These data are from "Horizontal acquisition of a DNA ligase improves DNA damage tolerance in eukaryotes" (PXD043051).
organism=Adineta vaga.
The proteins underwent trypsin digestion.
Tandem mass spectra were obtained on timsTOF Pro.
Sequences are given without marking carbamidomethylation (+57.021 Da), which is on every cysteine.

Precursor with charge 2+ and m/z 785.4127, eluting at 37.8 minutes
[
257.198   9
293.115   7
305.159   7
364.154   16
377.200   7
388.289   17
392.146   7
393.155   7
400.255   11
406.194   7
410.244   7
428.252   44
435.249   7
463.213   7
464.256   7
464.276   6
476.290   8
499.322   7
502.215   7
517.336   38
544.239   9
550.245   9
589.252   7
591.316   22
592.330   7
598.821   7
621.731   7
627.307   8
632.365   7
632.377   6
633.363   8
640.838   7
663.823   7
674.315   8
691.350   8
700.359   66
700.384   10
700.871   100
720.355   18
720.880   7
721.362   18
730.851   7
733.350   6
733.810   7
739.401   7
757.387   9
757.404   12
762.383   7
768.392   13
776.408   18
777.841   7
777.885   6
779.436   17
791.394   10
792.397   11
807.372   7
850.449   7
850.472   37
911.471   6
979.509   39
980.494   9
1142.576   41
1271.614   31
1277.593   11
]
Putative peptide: GLKEYEAFDELKK, confident, 99%
Modified residues: none; Elemental formula: C72H112N16O23; Error: +1.4 ppm; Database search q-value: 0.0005; Measured neutral mass: 1568.811 Da
Labelled peaks:
[
257.198   9 (y2-H2O)
293.115   7 (int EY)
305.159   7 (?)
364.154   16 (int YEA)
377.200   7 (?)
388.289   17 (y3)
392.146   7 (int FDE)
393.155   7 (?)
400.255   11 (a4)
406.194   7 (?)
410.244   7 (b4-H2O)
428.252   44 (b4)
435.249   7 (?)
463.213   7 (?)
464.256   7 (?)
464.276   6 (?)
476.290   8 (?)
499.322   7 (y4-H2O)
502.215   7 (?)
517.336   38 (y4)
544.239   9 (?)
550.245   9 (?)
589.252   7 (?)
591.316   22 (b5)
592.330   7 (?)
598.821   7 (?)
621.731   7 (?)
627.307   8 (y10-H2O++)
632.365   7 (y5)
632.377   6 (?)
633.363   8 (?)
640.838   7 (?)
663.823   7 (?)
674.315   8 (?)
691.350   8 (y11-H2O++)
700.359   66 (y11++)
700.384   10 (?)
700.871   100 (?)
720.355   18 (b6)
720.880   7 (?)
721.362   18 (?)
730.851   7 (?)
733.350   6 (?)
733.810   7 (?)
739.401   7 (?)
757.387   9 (?)
757.404   12 (?)
762.383   7 (?)
768.392   13 (?)
776.408   18 (prec-H2O++)
777.841   7 (?)
777.885   6 (?)
779.436   17 (y6)
791.394   10 (b7)
792.397   11 (?)
807.372   7 (?)
850.449   7 (?)
850.472   37 (y7)
911.471   6 (?)
979.509   39 (y8)
980.494   9 (?)
1142.576   41 (y9)
1271.614   31 (y10)
1277.593   11 (b11-H2O)
]